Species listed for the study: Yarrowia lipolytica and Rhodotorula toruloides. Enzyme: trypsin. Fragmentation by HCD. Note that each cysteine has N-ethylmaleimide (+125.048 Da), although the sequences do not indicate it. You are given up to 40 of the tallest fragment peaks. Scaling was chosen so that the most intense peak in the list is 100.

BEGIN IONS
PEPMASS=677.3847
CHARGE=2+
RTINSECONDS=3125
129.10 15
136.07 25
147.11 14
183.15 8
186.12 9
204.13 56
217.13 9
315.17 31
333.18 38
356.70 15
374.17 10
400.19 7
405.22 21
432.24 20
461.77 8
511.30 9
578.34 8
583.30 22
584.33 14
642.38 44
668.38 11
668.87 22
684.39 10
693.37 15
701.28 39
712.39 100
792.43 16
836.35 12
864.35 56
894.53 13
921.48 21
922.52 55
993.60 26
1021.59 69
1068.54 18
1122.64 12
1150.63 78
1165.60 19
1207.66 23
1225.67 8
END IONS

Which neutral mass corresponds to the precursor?
A neutral mass of 1352.755 Da follows from (m/z − 1.00728) × 2.

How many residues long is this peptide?
Length: 11 residues.

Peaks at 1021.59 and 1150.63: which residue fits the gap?
Here the gap is 129.04, a match for glutamate (E) with its residue mass of 129.04.

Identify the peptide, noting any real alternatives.
RQWLQPLVEGK [99%]

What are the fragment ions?
| m/z | ion |
|---|---|
| 129.10 | y1-H2O |
| 147.11 | y1 |
| 186.12 | y2-H2O |
| 204.13 | y2 |
| 315.17 | y3-H2O |
| 333.18 | y3 |
| 356.70 | b5++ |
| 405.22 | b6++ |
| 432.24 | y4 |
| 461.77 | b7++ |
| 511.30 | b8++ |
| 584.33 | b4 |
| 642.38 | y6 |
| 668.38 | precursor-H2O++ |
| 668.87 | precursor-NH3++ |
| 684.39 | a5 |
| 712.39 | b5 |
| 894.53 | a7 |
| 922.52 | b7 |
| 993.60 | a8 |
| 1021.59 | b8 |
| 1122.64 | a9 |
| 1150.63 | b9 |
| 1207.66 | b10 |

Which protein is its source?
RHTO0S05e10682g1_1 (RHTO0S_05e10682g, A0A061ATS0, Rhodotorula toruloides), residues 143 to 153; it is shared, with other genes numbering 2.